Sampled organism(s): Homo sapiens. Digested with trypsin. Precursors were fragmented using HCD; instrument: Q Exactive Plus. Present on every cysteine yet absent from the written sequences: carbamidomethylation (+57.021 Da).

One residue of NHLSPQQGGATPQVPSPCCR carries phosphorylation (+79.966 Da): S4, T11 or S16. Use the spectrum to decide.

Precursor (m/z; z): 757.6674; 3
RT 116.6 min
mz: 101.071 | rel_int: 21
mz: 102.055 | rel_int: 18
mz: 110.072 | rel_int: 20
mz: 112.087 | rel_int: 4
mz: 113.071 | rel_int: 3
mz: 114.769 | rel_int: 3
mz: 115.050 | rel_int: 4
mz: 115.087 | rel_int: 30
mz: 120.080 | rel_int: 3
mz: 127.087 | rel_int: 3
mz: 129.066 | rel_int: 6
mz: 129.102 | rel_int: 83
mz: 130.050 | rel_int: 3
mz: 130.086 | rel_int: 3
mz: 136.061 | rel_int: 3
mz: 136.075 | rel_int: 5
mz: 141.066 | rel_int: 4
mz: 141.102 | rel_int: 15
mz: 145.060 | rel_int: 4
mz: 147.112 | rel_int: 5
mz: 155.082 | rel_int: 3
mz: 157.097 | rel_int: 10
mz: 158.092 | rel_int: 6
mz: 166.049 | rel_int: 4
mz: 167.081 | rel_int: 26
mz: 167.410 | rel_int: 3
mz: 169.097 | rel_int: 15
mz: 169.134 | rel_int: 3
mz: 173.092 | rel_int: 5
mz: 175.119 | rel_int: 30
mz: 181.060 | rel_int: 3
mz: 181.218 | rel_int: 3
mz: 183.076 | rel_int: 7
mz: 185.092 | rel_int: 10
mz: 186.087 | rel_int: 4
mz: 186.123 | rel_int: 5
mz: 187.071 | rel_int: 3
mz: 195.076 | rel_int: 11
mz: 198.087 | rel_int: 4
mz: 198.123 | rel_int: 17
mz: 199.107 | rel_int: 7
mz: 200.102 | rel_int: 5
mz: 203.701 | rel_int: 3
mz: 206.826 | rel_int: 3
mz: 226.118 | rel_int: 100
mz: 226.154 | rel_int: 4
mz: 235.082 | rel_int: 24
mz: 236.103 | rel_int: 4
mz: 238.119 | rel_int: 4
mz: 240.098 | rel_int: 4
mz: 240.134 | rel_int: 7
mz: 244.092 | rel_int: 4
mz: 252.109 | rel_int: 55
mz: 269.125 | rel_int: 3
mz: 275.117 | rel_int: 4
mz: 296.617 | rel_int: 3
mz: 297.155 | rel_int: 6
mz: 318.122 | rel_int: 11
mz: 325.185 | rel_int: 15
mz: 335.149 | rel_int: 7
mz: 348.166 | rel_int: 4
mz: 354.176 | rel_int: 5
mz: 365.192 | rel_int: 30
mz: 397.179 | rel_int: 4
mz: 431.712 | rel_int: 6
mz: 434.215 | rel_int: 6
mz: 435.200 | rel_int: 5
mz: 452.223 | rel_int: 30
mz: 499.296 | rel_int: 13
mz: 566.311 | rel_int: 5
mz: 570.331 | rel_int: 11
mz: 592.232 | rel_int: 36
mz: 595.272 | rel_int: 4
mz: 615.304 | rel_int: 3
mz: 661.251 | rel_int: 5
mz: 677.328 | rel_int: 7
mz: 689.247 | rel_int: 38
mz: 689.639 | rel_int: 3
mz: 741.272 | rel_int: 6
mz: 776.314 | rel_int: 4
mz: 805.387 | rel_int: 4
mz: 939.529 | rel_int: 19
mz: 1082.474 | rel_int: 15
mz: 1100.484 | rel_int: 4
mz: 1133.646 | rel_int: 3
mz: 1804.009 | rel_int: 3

It is on T11, making the peptide NHLSPQQGGAT[Phospho]PQVPSPCCR. Looking at y6 at 776.314 and y9 at 1100.484, the match is with T11, not with S16. The ion evidence from b8++ at 431.712, b4 at 452.223 and b6 at 677.328 matches a modified T11 and not a modification on S4.

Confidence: confident, 98%
Fragment matches:
101.071,imm. Q
110.072,imm. H
112.087,imm. R-NH3
158.092,y1-NH3
175.119,y1
186.087,int GGA
235.082,b2-NH3
252.109,b2
296.617,y4++
318.122,y2-NH3
325.185,int PQV
335.149,y2
348.166,b3-NH3
354.176,int PQQ
365.192,b3
431.712,b8++
434.215,b4-H2O
435.200,b4-NH3
452.223,b4
592.232,y4
661.251,y5-H2O
677.328,b6
776.314,y6
805.387,b7
1082.474,y9-H2O
1100.484,y9